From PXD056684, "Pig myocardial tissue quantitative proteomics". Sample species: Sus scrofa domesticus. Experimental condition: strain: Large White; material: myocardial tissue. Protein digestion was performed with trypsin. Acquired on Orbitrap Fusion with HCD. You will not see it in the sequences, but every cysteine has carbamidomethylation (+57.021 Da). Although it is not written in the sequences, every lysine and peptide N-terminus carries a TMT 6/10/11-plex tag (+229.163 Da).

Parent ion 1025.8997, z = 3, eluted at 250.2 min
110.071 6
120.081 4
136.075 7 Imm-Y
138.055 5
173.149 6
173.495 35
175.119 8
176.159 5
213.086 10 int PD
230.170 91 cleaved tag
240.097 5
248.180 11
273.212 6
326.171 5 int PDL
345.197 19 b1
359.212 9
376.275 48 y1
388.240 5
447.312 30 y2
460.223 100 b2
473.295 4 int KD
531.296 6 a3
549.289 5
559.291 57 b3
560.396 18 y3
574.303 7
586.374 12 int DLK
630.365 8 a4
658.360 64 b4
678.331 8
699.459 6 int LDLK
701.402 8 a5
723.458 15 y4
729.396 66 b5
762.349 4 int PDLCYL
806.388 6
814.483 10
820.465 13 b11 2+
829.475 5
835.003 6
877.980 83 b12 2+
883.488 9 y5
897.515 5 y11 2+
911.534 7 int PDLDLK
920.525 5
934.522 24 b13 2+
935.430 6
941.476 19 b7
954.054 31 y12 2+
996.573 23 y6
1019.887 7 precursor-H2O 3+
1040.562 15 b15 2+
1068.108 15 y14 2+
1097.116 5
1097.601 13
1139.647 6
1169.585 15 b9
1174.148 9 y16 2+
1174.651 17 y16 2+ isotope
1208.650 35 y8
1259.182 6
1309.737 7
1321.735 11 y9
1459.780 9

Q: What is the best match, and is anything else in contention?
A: DDVVAPDLDLKDIPDLCYLAK (99%)

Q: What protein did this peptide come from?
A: Titin (A0A480SN35), residues 14750 to 14770 (shared; other genes: 19).

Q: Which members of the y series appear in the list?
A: y1, y2, y3, y4, y5, y6, y8, y9, y11, y12, y14 and y16.

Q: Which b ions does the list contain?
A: b1, b2, b3, b4, b5, b7, b9, b11, b12, b13 and b15.